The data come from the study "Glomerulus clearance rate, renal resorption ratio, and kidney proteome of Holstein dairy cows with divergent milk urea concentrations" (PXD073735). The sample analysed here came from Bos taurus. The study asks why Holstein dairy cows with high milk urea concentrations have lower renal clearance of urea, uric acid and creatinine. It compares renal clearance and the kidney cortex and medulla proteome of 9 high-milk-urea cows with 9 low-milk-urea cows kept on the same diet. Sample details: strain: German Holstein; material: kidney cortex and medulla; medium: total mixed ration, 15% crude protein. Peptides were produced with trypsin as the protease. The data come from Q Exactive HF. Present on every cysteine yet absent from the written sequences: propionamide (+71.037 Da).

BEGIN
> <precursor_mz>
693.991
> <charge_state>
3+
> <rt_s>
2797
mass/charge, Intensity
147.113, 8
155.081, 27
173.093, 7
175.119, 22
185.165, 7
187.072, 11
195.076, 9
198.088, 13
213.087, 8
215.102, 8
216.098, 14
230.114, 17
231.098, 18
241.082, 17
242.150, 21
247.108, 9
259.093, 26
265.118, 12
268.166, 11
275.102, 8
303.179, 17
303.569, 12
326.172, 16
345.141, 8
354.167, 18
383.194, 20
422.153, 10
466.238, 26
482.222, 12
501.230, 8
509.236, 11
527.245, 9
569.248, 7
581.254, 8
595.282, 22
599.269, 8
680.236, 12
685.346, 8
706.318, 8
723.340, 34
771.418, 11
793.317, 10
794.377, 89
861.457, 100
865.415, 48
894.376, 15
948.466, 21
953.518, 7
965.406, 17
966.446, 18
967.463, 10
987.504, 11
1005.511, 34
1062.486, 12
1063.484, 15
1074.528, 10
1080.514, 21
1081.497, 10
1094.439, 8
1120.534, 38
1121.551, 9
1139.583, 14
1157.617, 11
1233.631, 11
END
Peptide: EELQSGVDAANTAAQEYQR
Confidence: 99%
Monoisotopic mass: 2078.9505 Da; Intensity explained: 51%; Bonds covered: 10 of 18; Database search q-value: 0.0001; Stretches of unproven order: L3-A10
Matched peaks: 794.38 is y6, 865.42 is y7, 723.34 is y5, 155.08 is TA-18 internal, 259.09 is b2, 466.24 is y3, 595.28 is y4, 175.12 is y1, 948.47 is y8-18, 242.15 is LQ internal, 1080.51 is y9, 231.10 is a2, 354.17 is b3-18, 966.45 is y8, 303.18 is y2, 241.08 is b2-18, 1063.48 is y9-17, 216.10 is QS internal, 198.09 is QS-18 internal, 482.22 is b4-18, 1062.49 is y9-18, 187.07 is DA internal, 967.46 is y18-17(2+), 215.10 is VD internal, 706.32 is y5-17, 569.25 is b5-18, 173.09 is TA internal